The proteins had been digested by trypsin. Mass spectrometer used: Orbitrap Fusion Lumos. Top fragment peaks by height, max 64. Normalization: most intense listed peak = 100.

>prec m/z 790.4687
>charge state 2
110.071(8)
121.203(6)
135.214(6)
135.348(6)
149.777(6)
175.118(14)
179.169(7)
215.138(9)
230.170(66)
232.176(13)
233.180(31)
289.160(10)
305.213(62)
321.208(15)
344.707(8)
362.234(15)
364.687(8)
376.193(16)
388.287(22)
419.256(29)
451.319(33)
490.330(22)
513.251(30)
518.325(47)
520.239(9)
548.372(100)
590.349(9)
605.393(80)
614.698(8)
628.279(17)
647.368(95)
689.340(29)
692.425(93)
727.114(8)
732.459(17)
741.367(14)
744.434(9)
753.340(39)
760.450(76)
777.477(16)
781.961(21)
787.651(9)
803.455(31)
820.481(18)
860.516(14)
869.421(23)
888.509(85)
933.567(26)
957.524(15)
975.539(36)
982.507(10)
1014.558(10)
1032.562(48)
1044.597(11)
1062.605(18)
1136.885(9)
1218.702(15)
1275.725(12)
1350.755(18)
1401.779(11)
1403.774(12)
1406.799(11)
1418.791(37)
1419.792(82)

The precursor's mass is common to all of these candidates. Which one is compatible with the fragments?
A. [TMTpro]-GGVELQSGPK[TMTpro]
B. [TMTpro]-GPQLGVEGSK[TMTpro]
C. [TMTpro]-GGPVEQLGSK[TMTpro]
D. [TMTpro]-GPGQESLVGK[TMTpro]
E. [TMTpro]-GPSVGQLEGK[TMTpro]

A, namely [TMTpro]-GGVELQSGPK[TMTpro]. Matched b and y ions: 16 for A, 3 for B, 5 for C, 3 for D and 3 for E.

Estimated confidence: 99%
Labelled peaks:
| m/z | ion |
|---|---|
| 305.21 | intact tag |
| 362.23 | b1 |
| 419.26 | b2 |
| 451.32 | y1 |
| 490.33 | a3 |
| 518.33 | b3 |
| 548.37 | y2 |
| 605.39 | y3 |
| 647.37 | b4 |
| 692.43 | y4 |
| 732.46 | a5 |
| 760.45 | b5 |
| 781.96 | precursor-17^2 |
| 803.46 | y5-17 |
| 820.48 | y5 |
| 860.52 | a6 |
| 888.51 | b6 |
| 933.57 | y6 |
| 957.52 | b7-18 |
| 975.54 | b7 |
| 1014.56 | b8-18 |
| 1032.56 | b8 |
| 1044.60 | y7-18 |
| 1062.61 | y7 |
| 1218.70 | y9 |